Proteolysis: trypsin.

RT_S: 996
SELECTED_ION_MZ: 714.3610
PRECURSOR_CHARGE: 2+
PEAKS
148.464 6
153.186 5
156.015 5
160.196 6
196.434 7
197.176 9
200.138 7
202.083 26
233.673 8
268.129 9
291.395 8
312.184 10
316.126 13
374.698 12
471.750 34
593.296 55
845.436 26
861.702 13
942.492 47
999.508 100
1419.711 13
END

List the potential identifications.
SNNIGPPPPNQHR 99%

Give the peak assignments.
{"202.083": "b2", "316.126": "b3", "374.698": "y6²⁺", "471.750": "y8²⁺", "845.436": "y7", "942.492": "y8", "999.508": "y9"}

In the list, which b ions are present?
b2 and b3.

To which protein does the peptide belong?
(thale cress) hypothetical protein (AN1_LOCUS1100, A0A654E8D7), residues 80 to 92.

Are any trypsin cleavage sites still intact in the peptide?
No site was missed.